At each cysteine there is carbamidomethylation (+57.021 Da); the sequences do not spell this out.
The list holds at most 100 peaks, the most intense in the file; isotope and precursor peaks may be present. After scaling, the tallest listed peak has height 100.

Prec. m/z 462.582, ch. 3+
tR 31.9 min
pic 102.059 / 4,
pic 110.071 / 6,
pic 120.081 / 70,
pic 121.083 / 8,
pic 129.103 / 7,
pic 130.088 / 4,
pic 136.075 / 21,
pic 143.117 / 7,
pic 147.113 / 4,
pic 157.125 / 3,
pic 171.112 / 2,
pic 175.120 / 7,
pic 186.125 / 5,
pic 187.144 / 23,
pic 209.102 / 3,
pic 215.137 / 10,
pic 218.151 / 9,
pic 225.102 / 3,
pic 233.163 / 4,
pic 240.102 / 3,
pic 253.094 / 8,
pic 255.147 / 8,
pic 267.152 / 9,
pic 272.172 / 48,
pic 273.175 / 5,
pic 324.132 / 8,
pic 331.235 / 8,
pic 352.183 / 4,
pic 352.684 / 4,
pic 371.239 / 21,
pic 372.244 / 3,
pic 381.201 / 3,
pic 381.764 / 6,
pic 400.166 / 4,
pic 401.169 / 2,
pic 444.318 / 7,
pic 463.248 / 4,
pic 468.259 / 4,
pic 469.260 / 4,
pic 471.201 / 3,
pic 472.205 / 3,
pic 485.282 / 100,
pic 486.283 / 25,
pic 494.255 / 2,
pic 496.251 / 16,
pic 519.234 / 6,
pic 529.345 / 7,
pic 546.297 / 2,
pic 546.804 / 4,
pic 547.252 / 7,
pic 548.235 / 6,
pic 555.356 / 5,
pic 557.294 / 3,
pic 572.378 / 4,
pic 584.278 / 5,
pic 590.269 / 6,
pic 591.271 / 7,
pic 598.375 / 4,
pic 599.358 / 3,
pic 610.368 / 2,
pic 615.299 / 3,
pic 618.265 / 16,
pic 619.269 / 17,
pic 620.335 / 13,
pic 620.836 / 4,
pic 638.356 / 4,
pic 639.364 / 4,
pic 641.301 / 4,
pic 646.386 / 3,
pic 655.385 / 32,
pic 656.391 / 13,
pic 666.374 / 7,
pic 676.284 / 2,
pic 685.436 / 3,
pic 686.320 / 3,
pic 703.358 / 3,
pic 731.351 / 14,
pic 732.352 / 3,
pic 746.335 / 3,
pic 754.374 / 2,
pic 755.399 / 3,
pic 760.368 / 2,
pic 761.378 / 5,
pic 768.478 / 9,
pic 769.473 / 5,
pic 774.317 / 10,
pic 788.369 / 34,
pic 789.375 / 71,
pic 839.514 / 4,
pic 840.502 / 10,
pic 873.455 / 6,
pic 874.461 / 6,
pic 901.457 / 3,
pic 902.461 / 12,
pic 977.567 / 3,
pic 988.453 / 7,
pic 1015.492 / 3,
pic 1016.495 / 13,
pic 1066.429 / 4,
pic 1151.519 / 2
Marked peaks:
175.120 → y1
272.172 → y2
371.239 → y3
186.125 → y3++
485.282 → y4
598.375 → y5
655.385 → y6
768.478 → y7
839.514 → y8
546.297 → y10++
618.265 → b5
731.351 → b6
788.369 → b7
901.457 → b8
1015.492 → b9
255.147 → y2-NH3
468.259 → y4-NH3
638.356 → y6-NH3
267.152 → a2
590.269 → a5
703.358 → a6
873.455 → a8
143.117 → IG-CO internal
171.112 → IG internal
209.102 → HA internal
253.094 → DH internal
324.132 → DHA internal
471.201 → FDHA internal
110.071 → imm. H
120.081 → imm. F
121.083 → imm. F 13C
273.175 → y2 13C
372.244 → y3 13C
486.283 → y4 13C
656.391 → y6 13C
732.352 → b6 13C
874.461 → a8 13C
Interpretation: FFDHAIGINVPR, firm, 99%
Modified residues: none; Molecular formula: C65H96N18O16; Monoisotopic mass: 1384.7252 Da; Backbone bonds with an ion: 9 of 11

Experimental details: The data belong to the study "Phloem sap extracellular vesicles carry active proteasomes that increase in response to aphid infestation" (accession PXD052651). The biological material was derived from Cucumis melo var. momordica. Digestion: trypsin. Spectra were acquired on TripleTOF 5600.